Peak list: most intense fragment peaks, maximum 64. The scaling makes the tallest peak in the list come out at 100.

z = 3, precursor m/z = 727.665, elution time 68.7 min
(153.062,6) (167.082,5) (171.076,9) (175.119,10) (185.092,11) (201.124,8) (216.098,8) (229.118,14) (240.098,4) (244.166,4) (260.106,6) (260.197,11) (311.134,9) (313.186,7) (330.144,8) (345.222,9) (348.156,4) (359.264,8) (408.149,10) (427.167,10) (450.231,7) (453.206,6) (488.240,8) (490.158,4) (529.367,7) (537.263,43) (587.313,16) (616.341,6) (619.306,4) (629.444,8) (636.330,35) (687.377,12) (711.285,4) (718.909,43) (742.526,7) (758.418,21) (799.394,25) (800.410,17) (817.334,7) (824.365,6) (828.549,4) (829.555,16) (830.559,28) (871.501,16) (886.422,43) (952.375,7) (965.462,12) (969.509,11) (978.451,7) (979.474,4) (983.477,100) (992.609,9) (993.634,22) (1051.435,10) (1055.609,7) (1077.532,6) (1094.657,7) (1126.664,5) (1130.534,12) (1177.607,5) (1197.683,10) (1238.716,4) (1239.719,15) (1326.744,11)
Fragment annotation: 175.119 = y1+, 450.231 = y4+, 537.263 = y5+, 636.330 = y6+, 799.394 = y7+, 886.422 = y8+, 983.477 = y9+, 1130.534 = y10+, 229.118 = b2+, 817.334 = b7+, 1051.435 = b9+, 619.306 = y6-NH3+, 965.462 = y9-H2O+, 201.124 = a2+, 167.082 = internal PS-H2O, 185.092 = internal PS, 260.106 = internal VC(+57.02), 330.144 = internal PSY-H2O, 348.156 = internal PSY, 490.158 = internal C(+57.02)VDD
Best hit: VEVC(+57.02)VDDYAFPSYVSSTSR
Posterior probability: 0.99
Chemical formula: C95H141N23O34S; Bonds covered: 10 of 18

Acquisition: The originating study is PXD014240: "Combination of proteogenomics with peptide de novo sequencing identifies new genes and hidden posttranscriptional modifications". Species sampled: Sordaria macrospora. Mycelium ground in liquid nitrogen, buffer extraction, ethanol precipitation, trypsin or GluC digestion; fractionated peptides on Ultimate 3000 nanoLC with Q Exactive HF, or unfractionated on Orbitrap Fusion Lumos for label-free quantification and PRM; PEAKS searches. The sample: strain: R19027 (wild type); genotype: wild type; genome: PRJNA391581; material: mycelium; time: 7 days; medium: BMM liquid medium; method: trypsin digestion, pH 8. The enzyme used for digestion was trypsin.